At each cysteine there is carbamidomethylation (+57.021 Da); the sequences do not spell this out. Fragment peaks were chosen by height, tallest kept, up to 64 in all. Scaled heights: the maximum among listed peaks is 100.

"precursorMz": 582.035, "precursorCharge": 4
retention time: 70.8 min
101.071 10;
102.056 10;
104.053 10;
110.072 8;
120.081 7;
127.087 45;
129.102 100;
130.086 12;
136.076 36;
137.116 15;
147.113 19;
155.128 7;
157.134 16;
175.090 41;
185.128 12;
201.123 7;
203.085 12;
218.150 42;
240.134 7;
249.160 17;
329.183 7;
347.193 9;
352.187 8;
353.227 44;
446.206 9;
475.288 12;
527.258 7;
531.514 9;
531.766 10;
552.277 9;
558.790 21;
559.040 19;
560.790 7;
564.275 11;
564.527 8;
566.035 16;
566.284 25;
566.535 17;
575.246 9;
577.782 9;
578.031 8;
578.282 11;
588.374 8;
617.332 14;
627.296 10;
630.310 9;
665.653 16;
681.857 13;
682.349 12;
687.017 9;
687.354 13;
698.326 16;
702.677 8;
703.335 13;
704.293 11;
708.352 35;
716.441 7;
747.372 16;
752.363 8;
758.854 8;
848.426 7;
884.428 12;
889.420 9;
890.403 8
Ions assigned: y1 147.113, y2 218.150, y3 347.193, y4 475.288, y5 588.374, y9^2 560.790, y10^2 617.332, y11^2 681.857, y12^2 747.372, y16^3 665.653, y17^3 708.352, y17^4 531.514, y18^4 564.275, b2 203.085, b4 446.206, b5 575.246, b6 704.293, b17^3 703.335, y1-H2O 129.102, y1-NH3 130.086, y2-NH3 201.123, y3-H2O 329.183, y9-NH3^2 552.277, a2 175.090, precursor-CH4SO^4 566.035, precursor-NH3^4 577.782, Imm-Q 101.071, Imm-E 102.056, Imm-M 104.053, y17^4 iso1 531.766, y18^4 iso1 564.527, precursor-CH4SO^4 iso1 566.284, precursor-CH4SO^4 iso2 566.535, precursor-NH3^4 iso1 578.031, precursor-NH3^4 iso2 578.282
Sequence: AMKDEEKMELQEM[+15.9949]QLKEAK
Match probability: 50%
Close rivals: AMKDEEKMEIQEM[+15.9949]QLKEAK - 50%
Mass alone cannot separate the I and L versions.
Measured neutral mass: 2324.111 Da

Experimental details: Sample from Homo sapiens. Conditions of this sample: material: prostate tissue, FFPE radical prostatectomy; extract: whole cell protein extract, FASP digest; method: super-SILAC spike-in, SAX fractionation, Q Exactive. Cleavage enzyme: trypsin. Fragment ions were generated by HCD.